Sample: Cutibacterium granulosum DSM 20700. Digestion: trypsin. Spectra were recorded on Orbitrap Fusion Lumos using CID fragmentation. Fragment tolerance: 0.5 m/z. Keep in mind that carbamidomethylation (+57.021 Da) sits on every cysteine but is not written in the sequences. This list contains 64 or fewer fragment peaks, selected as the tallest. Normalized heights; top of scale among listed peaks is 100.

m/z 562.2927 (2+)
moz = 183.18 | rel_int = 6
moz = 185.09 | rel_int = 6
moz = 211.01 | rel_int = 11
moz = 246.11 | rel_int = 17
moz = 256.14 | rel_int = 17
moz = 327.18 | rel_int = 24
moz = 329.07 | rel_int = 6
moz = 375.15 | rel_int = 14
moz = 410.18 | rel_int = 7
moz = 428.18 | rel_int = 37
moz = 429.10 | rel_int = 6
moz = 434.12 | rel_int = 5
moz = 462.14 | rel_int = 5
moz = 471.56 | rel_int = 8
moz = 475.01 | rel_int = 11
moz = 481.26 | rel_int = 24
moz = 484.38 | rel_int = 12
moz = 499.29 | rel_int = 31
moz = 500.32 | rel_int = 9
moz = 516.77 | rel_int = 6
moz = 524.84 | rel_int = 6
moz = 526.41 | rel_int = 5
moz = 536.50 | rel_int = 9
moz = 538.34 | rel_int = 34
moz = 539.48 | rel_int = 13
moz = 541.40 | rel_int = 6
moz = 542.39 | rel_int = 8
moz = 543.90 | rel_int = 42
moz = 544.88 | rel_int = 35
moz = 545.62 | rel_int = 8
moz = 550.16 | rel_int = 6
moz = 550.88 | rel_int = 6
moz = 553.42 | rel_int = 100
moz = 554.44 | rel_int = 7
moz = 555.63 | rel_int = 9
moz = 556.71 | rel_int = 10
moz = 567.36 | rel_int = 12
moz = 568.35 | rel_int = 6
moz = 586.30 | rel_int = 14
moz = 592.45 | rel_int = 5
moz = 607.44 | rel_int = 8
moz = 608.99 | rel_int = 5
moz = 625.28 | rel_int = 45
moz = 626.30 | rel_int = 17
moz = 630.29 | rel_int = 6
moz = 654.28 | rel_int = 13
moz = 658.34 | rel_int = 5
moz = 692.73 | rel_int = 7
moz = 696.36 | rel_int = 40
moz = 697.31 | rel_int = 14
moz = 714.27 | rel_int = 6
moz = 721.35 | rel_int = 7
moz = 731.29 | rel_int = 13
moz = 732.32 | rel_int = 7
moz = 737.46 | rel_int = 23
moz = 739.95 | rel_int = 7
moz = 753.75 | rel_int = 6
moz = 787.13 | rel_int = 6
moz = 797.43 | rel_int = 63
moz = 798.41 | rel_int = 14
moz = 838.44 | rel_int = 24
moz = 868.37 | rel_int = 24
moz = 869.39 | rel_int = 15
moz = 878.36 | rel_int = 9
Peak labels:
246.11  y2+
375.15  y3+
538.34  y4+
625.28  y5+
696.36  y6+
797.43  y7+
868.37  y8+
484.38  y9++
256.14  b3+
327.18  b4+
428.18  b5+
499.29  b6+
586.30  b7+
878.36  b9+
410.18  b5-H2O+
481.26  b6-H2O+
731.29  b8-H2O+
721.35  a8+
553.42  p-H2O++
429.10  b5+ M+1
500.32  b6+ M+1
539.48  y4+ M+1
626.30  y5+ M+1
697.31  y6+ M+1
732.32  b8-H2O+ M+1
798.41  y7+ M+1
869.39  y8+ M+1
What it could be:
1. GVVATASYEAR | 0.99
Modified residues: none | Elemental formula: C48H78N14O17 | Mass error: +3.5 ppm | Explained intensity: 64% | Protein: DNA polymerase IV (dinB, A0A9X5LQM8) | Protein positions: 41-51 | Neutral mass: 1122.571 Da | Residues whose order the peaks leave open: G1-V2, A10-R11